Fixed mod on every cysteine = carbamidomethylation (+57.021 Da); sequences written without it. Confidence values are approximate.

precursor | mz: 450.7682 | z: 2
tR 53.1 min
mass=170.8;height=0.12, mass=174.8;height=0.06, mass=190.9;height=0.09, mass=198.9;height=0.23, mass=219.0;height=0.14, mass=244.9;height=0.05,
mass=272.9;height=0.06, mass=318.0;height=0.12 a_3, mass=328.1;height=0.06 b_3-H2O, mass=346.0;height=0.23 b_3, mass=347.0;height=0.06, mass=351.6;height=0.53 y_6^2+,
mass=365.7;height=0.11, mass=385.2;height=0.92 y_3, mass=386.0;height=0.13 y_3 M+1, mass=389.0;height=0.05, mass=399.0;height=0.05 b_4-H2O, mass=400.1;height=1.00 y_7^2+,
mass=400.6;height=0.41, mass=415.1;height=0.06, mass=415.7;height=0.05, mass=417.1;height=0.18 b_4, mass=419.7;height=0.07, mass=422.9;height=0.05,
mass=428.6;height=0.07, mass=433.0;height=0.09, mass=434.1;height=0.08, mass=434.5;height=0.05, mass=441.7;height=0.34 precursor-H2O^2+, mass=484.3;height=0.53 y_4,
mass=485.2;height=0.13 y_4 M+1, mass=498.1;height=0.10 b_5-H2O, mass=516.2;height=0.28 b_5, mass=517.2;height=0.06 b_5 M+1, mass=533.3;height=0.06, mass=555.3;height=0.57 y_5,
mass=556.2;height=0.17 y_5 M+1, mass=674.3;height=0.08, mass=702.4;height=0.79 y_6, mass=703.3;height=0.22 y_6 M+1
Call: TPFAVPLR - very high
Modifications: none; Chemical formula: C43H69N11O10; Matched intensity: 76%; Bonds covered: 5 of 7; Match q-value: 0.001; From protein: ABC transporter ATP-binding protein (HLI17_25350, A0A7Y2W7M0); Residues: 272-279; Observed mass: 899.522 Da

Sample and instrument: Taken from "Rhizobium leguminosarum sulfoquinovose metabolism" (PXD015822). The origin of the sample is Rhizobium cf. leguminosarum. Experimental condition: material: whole cell lysate; treatment: sulfoquinovose. The protease used was trypsin. These are CID spectra acquired on LTQ Orbitrap Elite. MS2 resolution: low (0.5 m/z tolerance).